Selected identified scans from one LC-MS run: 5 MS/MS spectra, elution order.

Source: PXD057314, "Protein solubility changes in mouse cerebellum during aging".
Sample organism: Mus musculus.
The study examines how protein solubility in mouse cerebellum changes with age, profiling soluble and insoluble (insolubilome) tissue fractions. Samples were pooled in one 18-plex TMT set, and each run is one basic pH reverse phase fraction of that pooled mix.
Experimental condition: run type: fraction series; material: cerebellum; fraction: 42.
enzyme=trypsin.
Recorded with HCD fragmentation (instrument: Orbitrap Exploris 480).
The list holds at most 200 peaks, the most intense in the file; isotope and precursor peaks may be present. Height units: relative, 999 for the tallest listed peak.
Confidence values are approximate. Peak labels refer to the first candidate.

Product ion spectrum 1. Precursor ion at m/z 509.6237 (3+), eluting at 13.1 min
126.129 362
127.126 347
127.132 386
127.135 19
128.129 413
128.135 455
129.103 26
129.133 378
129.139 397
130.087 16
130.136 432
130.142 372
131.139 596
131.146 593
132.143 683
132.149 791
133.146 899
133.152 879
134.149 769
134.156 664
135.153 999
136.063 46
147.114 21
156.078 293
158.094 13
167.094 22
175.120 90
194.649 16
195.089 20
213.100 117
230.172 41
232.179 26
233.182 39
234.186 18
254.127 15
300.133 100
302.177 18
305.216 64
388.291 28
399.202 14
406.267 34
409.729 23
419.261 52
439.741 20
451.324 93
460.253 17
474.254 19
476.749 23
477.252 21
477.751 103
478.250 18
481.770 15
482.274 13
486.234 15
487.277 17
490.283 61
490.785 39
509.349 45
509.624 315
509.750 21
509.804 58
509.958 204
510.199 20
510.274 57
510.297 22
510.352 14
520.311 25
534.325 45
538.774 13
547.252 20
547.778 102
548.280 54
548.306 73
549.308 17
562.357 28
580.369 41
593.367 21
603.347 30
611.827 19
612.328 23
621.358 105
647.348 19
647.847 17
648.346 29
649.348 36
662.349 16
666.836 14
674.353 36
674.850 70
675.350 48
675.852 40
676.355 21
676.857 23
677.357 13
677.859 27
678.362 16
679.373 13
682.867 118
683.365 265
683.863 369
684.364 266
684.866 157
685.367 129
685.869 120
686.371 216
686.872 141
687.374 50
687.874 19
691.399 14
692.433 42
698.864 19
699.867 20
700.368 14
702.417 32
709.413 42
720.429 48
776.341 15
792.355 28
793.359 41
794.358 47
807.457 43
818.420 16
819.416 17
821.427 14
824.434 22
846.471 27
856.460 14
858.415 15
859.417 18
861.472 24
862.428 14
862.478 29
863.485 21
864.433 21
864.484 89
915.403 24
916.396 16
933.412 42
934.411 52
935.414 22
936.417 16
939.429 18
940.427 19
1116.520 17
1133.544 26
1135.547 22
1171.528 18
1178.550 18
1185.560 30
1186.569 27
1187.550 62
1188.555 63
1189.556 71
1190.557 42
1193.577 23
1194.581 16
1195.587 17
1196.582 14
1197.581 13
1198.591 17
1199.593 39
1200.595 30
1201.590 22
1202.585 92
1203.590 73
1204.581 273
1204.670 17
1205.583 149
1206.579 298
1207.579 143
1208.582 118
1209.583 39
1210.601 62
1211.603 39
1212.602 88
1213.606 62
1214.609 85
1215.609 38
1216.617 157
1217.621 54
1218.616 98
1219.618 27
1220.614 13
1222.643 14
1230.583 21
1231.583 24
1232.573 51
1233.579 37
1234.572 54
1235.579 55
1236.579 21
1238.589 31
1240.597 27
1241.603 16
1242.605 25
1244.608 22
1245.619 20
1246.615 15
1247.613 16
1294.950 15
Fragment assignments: y1 +K[TMTpro] = 451.324 | y2 +E = 580.369 | y3 +E = 709.413 | y5^2+ +NR = 490.283 | b1 +[TMTpro]-N = 419.261 | b2 +E = 548.306 | b3 +N = 662.349 | b4^2+ +R = 409.729 | b5^2+ +E = 474.254 | b6^2+ +E = 538.774 | y2-H2O = 562.357 | y3-H2O = 691.399 | y5-NH3^2+ = 481.770 | a2 = 520.311 | parent^3+ = 509.624 | intact tag = 305.216 | reporter ion = 126.129 | reporter ion = 127.126 | reporter ion = 127.132 | reporter ion = 127.135 | reporter ion = 128.129 | reporter ion = 128.135 | reporter ion = 129.133 | reporter ion = 129.139 | reporter ion = 130.136 | reporter ion = 130.142 | reporter ion = 131.139 | reporter ion = 131.146 | reporter ion = 132.143 | reporter ion = 132.149 | reporter ion = 133.146 | reporter ion = 133.152 | reporter ion = 134.149 | reporter ion = 134.156 | reporter ion = 135.153 | y5-NH3^2+ isotope = 482.274 | y5^2+ isotope = 490.785 | parent^3+ isotope = 509.958 | b2 isotope = 549.308
Putative IDs:
  [TMTpro]-NENREEK[TMTpro] (fairly confident)
Protein match: Connector enhancer of kinase suppressor of ras 2 (Cnksr2, Q80YA9)

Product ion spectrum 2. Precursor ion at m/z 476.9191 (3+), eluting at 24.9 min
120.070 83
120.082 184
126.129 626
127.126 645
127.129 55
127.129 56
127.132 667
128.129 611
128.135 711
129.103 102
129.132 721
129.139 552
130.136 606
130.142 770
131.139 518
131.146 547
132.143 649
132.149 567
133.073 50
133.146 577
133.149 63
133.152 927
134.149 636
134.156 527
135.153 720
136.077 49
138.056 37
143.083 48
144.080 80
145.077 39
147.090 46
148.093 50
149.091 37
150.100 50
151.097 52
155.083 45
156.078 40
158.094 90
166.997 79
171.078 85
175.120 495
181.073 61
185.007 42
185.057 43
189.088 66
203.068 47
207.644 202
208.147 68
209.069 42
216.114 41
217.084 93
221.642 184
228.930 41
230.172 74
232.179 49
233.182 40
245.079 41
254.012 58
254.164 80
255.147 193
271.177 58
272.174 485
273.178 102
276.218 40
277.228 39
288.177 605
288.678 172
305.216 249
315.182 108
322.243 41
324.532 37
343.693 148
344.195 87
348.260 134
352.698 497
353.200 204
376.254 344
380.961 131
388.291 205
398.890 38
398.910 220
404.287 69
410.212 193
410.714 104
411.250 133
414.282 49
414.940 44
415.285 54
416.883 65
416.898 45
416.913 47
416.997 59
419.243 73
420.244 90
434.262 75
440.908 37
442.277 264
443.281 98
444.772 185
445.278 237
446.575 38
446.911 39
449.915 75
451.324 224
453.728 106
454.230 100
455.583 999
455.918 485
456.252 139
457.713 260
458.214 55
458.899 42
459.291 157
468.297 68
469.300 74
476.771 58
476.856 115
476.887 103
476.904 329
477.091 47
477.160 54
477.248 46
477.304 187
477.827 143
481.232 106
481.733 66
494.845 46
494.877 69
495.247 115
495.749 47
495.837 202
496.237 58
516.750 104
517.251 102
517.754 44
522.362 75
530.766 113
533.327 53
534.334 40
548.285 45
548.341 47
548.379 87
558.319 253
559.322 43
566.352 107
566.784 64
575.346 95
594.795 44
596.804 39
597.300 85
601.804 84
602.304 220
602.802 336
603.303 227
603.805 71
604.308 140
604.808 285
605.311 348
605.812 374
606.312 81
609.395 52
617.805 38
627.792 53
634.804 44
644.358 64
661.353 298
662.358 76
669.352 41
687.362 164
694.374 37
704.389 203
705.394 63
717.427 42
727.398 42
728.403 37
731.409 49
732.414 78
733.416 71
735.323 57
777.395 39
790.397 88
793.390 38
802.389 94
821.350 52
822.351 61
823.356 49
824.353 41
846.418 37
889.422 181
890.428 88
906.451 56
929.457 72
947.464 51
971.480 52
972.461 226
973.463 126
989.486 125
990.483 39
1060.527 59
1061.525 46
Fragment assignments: y1 +R = 175.120 | y2 +P = 272.174 | y4 +FR = 575.346 | y4^2+ = 288.177 | y5 +E = 704.389 | y5^2+ = 352.698 | y6^2+ +D = 410.212 | y7 +S = 906.451 | y7^2+ = 453.728 | b1 +[TMTpro]-A = 376.254 | y1-NH3 = 158.094 | y2-H2O = 254.164 | y2-NH3 = 255.147 | y3-NH3 = 411.250 | y4-NH3 = 558.319 | y5-NH3 = 687.362 | y5-H2O^2+ = 343.693 | y6-NH3 = 802.389 | y7-NH3 = 889.422 | y8-CH4SO = 989.486 | b2-CH4SO = 459.291 | b4-CH4SO = 661.353 | b5-CH4SO = 790.397 | a1 = 348.260 | parent-CH4SO^3+ = 455.583 | imm(F) = 120.082 | intact tag = 305.216 | reporter ion = 126.129 | reporter ion = 127.126 | reporter ion = 127.129 | reporter ion = 127.129 | reporter ion = 127.132 | reporter ion = 128.129 | reporter ion = 128.135 | reporter ion = 129.132 | reporter ion = 129.139 | reporter ion = 130.136 | reporter ion = 130.142 | reporter ion = 131.139 | reporter ion = 131.146 | reporter ion = 132.143 | reporter ion = 132.149 | reporter ion = 133.146 | reporter ion = 133.149 | reporter ion = 133.152 | reporter ion = 134.149 | reporter ion = 134.156 | reporter ion = 135.153 | y2 isotope = 273.178 | y4^2+ isotope = 288.678 | y5-H2O^2+ isotope = 344.195 | y5^2+ isotope = 353.200 | y6^2+ isotope = 410.714 | y7^2+ isotope = 454.230 | parent-CH4SO^3+ isotope = 455.918 | parent-CH4SO^3+ 2nd isotope = 456.252 | y4-NH3 isotope = 559.322 | b4-CH4SO isotope = 662.358 | y5 isotope = 705.394 | y7-NH3 isotope = 890.428 | y8-CH4SO isotope = 990.483
Putative IDs:
  [TMTpro]-AM[Oxidation]SDEFRPR (fairly confident)
Protein match: Insulin receptor substrate 1 (Irs1, P35569)

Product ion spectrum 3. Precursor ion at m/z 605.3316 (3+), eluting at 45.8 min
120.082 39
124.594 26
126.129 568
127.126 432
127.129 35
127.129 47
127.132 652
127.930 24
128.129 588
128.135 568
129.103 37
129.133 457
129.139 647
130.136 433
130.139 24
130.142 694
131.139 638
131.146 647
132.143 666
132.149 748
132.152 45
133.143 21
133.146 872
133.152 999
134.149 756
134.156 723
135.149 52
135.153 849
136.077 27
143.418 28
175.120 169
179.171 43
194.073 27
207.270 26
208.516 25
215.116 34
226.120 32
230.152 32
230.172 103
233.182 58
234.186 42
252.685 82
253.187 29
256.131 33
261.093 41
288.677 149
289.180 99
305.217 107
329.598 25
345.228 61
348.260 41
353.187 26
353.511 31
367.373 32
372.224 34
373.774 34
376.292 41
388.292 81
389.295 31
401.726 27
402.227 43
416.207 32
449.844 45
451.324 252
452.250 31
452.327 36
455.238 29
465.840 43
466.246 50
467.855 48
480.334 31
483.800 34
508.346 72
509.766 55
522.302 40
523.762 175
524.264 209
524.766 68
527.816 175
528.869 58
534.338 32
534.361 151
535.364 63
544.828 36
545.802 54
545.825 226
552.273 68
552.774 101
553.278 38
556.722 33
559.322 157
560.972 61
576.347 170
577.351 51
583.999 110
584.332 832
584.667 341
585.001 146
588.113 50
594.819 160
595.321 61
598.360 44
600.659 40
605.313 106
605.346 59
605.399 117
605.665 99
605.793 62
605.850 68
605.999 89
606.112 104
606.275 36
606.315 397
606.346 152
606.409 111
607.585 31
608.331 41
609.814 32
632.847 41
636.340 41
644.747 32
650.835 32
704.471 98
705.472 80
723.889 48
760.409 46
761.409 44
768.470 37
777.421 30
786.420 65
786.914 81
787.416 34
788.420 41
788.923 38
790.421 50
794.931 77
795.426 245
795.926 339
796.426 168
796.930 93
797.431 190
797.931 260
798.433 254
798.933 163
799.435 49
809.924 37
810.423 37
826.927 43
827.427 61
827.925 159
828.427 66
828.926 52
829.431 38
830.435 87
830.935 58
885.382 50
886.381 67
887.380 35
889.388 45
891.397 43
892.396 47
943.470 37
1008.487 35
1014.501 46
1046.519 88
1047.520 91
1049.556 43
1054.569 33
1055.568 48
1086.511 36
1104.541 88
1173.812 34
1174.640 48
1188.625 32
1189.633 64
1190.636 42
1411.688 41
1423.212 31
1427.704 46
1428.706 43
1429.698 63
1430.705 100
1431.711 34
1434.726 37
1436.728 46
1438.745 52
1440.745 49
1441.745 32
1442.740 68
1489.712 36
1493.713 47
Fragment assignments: y1 +K[TMTpro] = 451.324 | y2 +M[Oxidation] = 598.360 | y4 +GL = 768.470 | b2 +[TMTpro]-RD = 576.347 | b2^2+ = 288.677 | b4^2+ +PE = 401.726 | b5^2+ +E = 466.246 | b6 +D = 1046.519 | b6^2+ = 523.762 | b7^2+ +G = 552.273 | y2-CH4SO = 534.361 | y4-CH4SO = 704.471 | y8-CH4SO = 1174.640 | b2-NH3 = 559.322 | b7-NH3 = 1086.511 | parent-CH4SO^3+ = 583.999 | intact tag = 305.217 | reporter ion = 126.129 | reporter ion = 127.126 | reporter ion = 127.129 | reporter ion = 127.129 | reporter ion = 127.132 | reporter ion = 128.129 | reporter ion = 128.135 | reporter ion = 129.133 | reporter ion = 129.139 | reporter ion = 130.136 | reporter ion = 130.139 | reporter ion = 130.142 | reporter ion = 131.139 | reporter ion = 131.146 | reporter ion = 132.143 | reporter ion = 132.149 | reporter ion = 132.152 | reporter ion = 133.143 | reporter ion = 133.146 | reporter ion = 133.152 | reporter ion = 134.149 | reporter ion = 134.156 | reporter ion = 135.149 | reporter ion = 135.153 | b2^2+ isotope = 289.180 | y1 isotope = 452.327 | b6^2+ isotope = 524.264 | b6^2+ 2nd isotope = 524.766 | y2-CH4SO isotope = 535.364 | b2 isotope = 577.351 | y4-CH4SO isotope = 705.472 | b6 isotope = 1047.520
Putative IDs:
  [TMTpro]-RDPEEDGLM[Oxidation]K[TMTpro] (fairly confident)
Protein match: Cohesin subunit SA-2 (Stag2, O35638)

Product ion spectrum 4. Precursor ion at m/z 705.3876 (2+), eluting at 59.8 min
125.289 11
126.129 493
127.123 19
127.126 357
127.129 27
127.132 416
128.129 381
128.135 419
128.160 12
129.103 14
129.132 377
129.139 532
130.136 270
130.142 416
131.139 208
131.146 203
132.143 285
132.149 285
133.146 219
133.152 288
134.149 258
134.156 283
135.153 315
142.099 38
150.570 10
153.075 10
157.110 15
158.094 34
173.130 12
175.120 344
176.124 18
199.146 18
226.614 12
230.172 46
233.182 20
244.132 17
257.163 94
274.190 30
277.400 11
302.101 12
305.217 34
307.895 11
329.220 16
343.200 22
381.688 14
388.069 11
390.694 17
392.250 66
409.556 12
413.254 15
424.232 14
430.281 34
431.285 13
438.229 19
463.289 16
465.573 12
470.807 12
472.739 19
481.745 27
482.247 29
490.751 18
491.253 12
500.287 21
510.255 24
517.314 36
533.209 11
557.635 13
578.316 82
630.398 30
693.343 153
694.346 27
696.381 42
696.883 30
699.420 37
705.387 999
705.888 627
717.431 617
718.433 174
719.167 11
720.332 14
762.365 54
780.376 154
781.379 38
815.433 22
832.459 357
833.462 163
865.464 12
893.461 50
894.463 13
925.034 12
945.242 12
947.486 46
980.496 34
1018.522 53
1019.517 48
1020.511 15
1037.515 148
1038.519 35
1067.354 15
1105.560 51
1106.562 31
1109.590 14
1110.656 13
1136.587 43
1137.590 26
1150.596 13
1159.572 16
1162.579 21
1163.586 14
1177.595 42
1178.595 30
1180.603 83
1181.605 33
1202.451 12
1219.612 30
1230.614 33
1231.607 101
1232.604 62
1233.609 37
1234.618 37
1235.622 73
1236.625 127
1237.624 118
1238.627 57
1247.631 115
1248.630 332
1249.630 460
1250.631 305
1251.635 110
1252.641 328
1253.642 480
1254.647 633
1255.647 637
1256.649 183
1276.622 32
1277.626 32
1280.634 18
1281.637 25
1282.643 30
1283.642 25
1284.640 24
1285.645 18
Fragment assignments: y1 +R = 175.120 | y2 +V = 274.190 | y4 +GV = 430.281 | y5 +S = 517.314 | y6 +L = 630.398 | y7 +S = 717.431 | y8 +D = 832.459 | y9 +D = 947.486 | y10 +A = 1018.522 | b1 +[TMTpro]-S = 392.250 | b2 +A = 463.289 | b3 +D = 578.316 | b4 +D = 693.343 | b5 +S = 780.376 | b6 +L = 893.461 | b7 +S = 980.496 | b8 +G = 1037.515 | b9 +V = 1136.587 | y1-H2O = 157.110 | y1-NH3 = 158.094 | y2-NH3 = 257.163 | y4-NH3 = 413.254 | y5-NH3 = 500.287 | y7-H2O = 699.420 | y8-NH3 = 815.433 | b5-H2O = 762.365 | a6 = 865.464 | parent-H2O^2+ = 696.381 | parent^2+ = 705.387 | internal SGV = 244.132 | internal ADD = 302.101 | internal SGVV = 343.200 | intact tag = 305.217 | reporter ion = 126.129 | reporter ion = 127.123 | reporter ion = 127.126 | reporter ion = 127.129 | reporter ion = 127.132 | reporter ion = 128.129 | reporter ion = 128.135 | reporter ion = 129.132 | reporter ion = 129.139 | reporter ion = 130.136 | reporter ion = 130.142 | reporter ion = 131.139 | reporter ion = 131.146 | reporter ion = 132.143 | reporter ion = 132.149 | reporter ion = 133.146 | reporter ion = 133.152 | reporter ion = 134.149 | reporter ion = 134.156 | reporter ion = 135.153 | y1 isotope = 176.124 | y4 isotope = 431.285 | b4 isotope = 694.346 | parent-H2O^2+ isotope = 696.883 | parent^2+ isotope = 705.888 | y7 isotope = 718.433 | b5 isotope = 781.379 | y8 isotope = 833.462 | b6 isotope = 894.463 | y10 isotope = 1019.517 | b8 isotope = 1038.519 | b9 isotope = 1137.590
Putative IDs:
  [TMTpro]-SADDSLSGVVR (confident)
Protein match: Lethal(2) giant larvae protein homolog 1 (Llgl1, Q80Y17)

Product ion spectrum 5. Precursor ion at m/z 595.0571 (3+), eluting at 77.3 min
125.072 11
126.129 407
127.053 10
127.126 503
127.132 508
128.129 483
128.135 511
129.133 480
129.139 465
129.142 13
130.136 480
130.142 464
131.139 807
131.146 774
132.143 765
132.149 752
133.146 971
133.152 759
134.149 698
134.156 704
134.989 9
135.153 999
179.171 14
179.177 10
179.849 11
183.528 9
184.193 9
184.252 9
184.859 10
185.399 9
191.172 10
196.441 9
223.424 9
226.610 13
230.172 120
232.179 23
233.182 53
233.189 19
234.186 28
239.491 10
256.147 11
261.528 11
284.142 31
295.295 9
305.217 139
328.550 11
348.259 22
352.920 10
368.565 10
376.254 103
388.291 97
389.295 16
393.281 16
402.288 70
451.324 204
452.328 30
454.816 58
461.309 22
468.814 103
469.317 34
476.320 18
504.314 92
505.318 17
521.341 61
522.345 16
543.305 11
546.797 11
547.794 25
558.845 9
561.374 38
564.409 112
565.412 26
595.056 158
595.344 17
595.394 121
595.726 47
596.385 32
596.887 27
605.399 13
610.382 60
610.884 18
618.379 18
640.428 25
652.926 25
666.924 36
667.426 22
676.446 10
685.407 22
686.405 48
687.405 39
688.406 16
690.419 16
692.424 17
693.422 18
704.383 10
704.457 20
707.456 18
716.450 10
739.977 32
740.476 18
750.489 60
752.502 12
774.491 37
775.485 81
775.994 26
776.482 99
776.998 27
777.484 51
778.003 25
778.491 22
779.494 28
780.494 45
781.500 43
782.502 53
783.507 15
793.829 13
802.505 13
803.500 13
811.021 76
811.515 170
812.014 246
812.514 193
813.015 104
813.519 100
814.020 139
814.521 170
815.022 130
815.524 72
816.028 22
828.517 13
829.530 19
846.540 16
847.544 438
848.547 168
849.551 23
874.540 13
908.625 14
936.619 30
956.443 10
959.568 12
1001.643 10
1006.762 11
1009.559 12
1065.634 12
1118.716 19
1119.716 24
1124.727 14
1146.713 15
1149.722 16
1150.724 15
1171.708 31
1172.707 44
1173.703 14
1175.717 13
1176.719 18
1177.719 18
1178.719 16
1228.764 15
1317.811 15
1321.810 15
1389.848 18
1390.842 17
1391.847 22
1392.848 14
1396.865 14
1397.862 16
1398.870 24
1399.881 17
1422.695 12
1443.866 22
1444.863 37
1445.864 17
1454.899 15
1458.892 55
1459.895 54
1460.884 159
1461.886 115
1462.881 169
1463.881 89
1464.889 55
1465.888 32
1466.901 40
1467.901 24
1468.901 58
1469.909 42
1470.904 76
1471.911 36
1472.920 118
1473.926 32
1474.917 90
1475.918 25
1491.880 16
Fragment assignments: y1 +K[TMTpro] = 451.324 | y2 +L = 564.409 | y3 +W = 750.489 | y4 +P = 847.544 | y5^2+ +K[TMTpro] = 640.428 | y6^2+ +Q = 704.457 | b1 +[TMTpro]-A = 376.254 | b2 +Q = 504.314 | b3 +K[TMTpro] = 936.619 | b3^2+ = 468.814 | b5^2+ +PW = 610.382 | b6^2+ +L = 666.924 | y4-H2O = 829.530 | a1 = 348.259 | a2 = 476.320 | a3 = 908.625 | parent^3+ = 595.056 | internal K[TMTpro]PW = 716.450 | intact tag = 305.217 | reporter ion = 126.129 | reporter ion = 127.126 | reporter ion = 127.132 | reporter ion = 128.129 | reporter ion = 128.135 | reporter ion = 129.133 | reporter ion = 129.139 | reporter ion = 129.142 | reporter ion = 130.136 | reporter ion = 130.142 | reporter ion = 131.139 | reporter ion = 131.146 | reporter ion = 132.143 | reporter ion = 132.149 | reporter ion = 133.146 | reporter ion = 133.152 | reporter ion = 134.149 | reporter ion = 134.156 | reporter ion = 135.153 | y1 isotope = 452.328 | b3^2+ isotope = 469.317 | b2 isotope = 505.318 | y2 isotope = 565.412 | parent^3+ isotope = 595.394 | parent^3+ 2nd isotope = 595.726 | b5^2+ isotope = 610.884 | b6^2+ isotope = 667.426 | y4 isotope = 848.547 | y4 2nd isotope = 849.551
Putative IDs:
  [TMTpro]-AQK[TMTpro]PWLK[TMTpro] (confident)
Protein match: Protein kinase C and casein kinase II substrate protein 3 (Pacsin3, Q99JB8)